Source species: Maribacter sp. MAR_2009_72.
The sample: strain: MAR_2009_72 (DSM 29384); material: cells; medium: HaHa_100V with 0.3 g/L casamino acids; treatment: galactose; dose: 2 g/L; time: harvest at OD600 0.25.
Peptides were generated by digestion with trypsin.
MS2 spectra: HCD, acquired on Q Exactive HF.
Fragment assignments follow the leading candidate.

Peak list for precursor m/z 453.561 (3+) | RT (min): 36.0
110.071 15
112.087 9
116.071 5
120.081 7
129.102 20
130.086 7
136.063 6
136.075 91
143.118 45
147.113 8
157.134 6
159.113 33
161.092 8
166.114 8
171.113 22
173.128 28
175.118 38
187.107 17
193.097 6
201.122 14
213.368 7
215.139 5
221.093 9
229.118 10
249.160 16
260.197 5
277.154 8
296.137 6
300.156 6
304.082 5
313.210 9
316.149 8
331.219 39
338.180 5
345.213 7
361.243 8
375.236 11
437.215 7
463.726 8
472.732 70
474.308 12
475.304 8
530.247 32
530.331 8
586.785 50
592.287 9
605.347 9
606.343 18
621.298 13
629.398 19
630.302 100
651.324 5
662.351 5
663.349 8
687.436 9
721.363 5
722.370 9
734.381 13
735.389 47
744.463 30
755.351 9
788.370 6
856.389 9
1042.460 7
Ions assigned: y1 +R at 175.118, y2 +R at 331.219, y2++ at 166.114, y6++ at 437.215, y7++ +A at 472.732, y8++ +D at 530.247, y9++ +L at 586.785, y10++ +S at 630.302, b2 +VS at 187.107, y2-H2O at 313.210, y4-NH3 at 592.287, y5-NH3 at 755.351, y6-NH3 at 856.389, y7-H2O++ at 463.726, y8-NH3 at 1042.460, y10-H2O++ at 621.298, a2 at 159.113, int SL-CO at 173.128, int SL at 201.122, int LD at 229.118, int LDA at 300.156, int SLD at 316.149, imm R-NH3 at 112.087, imm Y at 136.075
Sequence: VSLDATYYDRR
Confidence: confident
Modified residues: none
Formula: C59H91N17O20
Share of listed intensity explained: 58%
Backbone bonds with an ion: 7 of 10
Order not fixed by the main ion series: T6-D9